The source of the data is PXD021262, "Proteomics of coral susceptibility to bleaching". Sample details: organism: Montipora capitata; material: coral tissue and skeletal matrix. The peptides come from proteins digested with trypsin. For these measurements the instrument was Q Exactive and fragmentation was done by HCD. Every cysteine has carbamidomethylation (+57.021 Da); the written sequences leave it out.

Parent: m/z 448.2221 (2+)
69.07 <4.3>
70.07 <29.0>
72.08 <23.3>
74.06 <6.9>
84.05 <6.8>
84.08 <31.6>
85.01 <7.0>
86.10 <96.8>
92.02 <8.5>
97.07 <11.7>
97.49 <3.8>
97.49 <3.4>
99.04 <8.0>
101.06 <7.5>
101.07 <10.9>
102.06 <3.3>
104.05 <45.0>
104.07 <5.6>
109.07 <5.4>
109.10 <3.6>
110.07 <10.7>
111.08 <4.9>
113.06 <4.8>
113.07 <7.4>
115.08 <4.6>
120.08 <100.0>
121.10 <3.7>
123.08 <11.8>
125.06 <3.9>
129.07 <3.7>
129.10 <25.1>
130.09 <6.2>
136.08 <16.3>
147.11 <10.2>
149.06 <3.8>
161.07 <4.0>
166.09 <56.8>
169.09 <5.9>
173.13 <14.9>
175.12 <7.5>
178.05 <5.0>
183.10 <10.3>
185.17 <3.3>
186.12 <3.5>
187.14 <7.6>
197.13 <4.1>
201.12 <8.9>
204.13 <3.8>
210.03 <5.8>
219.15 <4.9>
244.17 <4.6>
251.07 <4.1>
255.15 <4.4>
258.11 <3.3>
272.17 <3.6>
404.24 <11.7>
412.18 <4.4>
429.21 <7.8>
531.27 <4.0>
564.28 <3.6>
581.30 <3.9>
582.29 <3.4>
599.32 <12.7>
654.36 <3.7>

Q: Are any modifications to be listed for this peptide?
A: Negative.

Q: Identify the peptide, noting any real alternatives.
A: KGDQLGMF, 95%

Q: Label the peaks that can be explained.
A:
- y1, 166.09
- b2, 186.12
- b4, 429.21
- b6, 599.32
- b4-NH3, 412.18
- b6-H2O, 581.30
- b6-NH3, 582.29
- imm(Q-NH3), 84.05
- imm(K-NH3), 84.08
- imm(L/I), 86.10
- imm(Q), 101.07
- imm(M), 104.05
- imm(F), 120.08

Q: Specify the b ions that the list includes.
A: b2, b4 and b6.

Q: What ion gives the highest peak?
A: m/z 120.08 is labelled imm(F), which refers to the immonium ion of phenylalanine.

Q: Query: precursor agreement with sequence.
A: m/z (calc) = 448.2207; error = +3.0 ppm.

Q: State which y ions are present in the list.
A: y1.